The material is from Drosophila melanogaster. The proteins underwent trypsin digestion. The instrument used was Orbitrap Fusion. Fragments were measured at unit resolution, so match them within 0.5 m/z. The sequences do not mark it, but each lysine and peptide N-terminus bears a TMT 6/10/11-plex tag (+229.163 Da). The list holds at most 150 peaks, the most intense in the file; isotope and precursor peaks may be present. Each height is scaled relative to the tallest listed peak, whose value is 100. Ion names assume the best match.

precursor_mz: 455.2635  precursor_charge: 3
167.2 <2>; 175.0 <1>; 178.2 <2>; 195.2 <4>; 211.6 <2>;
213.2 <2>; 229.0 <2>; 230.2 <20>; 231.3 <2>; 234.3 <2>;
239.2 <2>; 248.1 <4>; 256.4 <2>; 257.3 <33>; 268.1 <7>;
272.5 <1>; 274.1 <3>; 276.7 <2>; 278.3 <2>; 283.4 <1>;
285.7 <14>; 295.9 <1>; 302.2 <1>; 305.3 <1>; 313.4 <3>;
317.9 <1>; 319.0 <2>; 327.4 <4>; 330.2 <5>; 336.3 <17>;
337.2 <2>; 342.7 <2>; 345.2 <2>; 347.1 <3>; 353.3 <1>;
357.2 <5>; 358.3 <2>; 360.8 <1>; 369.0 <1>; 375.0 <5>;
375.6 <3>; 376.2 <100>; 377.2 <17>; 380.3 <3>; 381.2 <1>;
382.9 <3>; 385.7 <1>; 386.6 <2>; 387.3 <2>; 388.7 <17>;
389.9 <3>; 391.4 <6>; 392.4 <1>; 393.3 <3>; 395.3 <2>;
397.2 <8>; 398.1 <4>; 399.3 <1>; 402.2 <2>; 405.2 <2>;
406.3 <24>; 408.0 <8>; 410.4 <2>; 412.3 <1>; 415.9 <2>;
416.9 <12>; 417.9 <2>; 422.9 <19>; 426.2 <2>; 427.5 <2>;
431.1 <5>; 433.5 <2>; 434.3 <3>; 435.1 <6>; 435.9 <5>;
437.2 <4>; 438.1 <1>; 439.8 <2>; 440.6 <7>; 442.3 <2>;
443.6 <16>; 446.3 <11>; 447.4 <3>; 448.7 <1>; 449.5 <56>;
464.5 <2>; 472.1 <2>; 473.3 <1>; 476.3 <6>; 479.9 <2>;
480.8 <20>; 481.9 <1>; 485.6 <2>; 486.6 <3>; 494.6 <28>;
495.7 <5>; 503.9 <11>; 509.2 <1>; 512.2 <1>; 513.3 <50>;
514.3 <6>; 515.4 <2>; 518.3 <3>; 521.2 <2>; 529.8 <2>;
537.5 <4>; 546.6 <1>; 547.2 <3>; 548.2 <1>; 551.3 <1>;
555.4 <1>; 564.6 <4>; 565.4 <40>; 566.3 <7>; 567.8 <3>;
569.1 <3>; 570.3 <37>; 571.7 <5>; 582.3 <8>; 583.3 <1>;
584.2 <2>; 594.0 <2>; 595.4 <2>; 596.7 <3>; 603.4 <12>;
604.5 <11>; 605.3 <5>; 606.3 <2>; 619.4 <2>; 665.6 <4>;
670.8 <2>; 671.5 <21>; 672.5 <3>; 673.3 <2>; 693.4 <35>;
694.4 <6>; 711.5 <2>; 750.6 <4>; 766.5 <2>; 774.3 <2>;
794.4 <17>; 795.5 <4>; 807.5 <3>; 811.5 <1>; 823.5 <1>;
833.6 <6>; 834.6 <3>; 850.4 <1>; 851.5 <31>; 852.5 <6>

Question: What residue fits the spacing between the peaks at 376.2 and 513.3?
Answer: Observed 137.1, residue mass 137.1, matched to histidine (H).

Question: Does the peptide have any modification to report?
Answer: Nope.

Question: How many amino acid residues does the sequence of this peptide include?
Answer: Residues: 8.

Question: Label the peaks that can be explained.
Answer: 376.2 -> y1; 449.5 -> parent-18^3; 513.3 -> y2; 565.4 -> b3; 570.3 -> y3; 693.4 -> b4; 257.3 -> y2^2; 851.5 -> b6; 671.5 -> y4; 388.7 -> b5-18^2; 794.4 -> b5; 377.2 -> y1+i; 336.3 -> y4^2; 285.7 -> y3^2; 566.3 -> b3+i; 852.5 -> b6+i; 514.3 -> y2+i; 694.4 -> b4+i; 795.5 -> b5+i; 672.5 -> y4+i; 393.3 -> b1

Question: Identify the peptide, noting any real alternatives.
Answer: YTAQTGHK
Match probability: 99%

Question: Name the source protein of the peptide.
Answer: Vitellogenin-3 (Yp3, P06607), residues 258 to 265; the same sequence is also encoded elsewhere (other genes: 1).

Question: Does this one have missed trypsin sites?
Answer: No missed cleavages.

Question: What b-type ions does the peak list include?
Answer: b1, b3, b4, b5 and b6.

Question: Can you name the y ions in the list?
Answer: y1, y2, y3 and y4.